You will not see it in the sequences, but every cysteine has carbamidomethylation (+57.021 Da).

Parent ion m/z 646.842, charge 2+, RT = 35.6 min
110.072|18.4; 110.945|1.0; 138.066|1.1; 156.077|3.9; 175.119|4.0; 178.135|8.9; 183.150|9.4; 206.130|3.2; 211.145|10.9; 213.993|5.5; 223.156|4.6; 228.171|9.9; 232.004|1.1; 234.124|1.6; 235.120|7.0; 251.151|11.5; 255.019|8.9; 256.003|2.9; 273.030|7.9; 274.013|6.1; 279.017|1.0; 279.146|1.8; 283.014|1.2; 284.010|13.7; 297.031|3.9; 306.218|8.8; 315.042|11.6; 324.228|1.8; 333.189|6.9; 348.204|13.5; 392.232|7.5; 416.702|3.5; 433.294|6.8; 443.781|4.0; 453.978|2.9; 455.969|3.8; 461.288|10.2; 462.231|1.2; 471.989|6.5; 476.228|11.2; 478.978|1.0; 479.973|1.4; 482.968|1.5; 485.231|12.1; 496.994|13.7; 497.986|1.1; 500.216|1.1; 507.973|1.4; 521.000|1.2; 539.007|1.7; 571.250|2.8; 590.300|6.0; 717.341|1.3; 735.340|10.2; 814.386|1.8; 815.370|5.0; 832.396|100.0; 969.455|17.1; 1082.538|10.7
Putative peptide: LPLHPSWEASR
Confidence: very high, 99%
Mods: none
Elemental formula: C59H89N17O16
Source protein: Serum response factor-binding protein 1 (SRFBP1, Q8NEF9)
Protein positions: 398-408
Organism: Homo sapiens
Neutral mass: 1291.669 Da
Assigned peaks: 110.07 (imm(H)), 175.12 (y1+), 183.15 (a2+), 211.15 (b2+), 223.16 (int LH-CO), 235.12 (int HP), 251.15 (int LH), 306.22 (b3-H2O+), 324.23 (b3+), 333.19 (y3+), 348.20 (int PLH), 416.70 (y7++), 433.29 (a4+), 461.29 (b4+), 462.23 (y4+), 476.23 (y8-H2O++), 485.23 (y8++), 500.22 (int PSWE), 571.25 (int PSWEA), 590.30 (y10++), 735.34 (y6+), 814.39 (y7-H2O+), 815.37 (y7-NH3+), 832.40 (y7+), 969.46 (y8+), 1082.54 (y9+)

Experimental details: Source organism: Homo sapiens. Fragmented using HCD.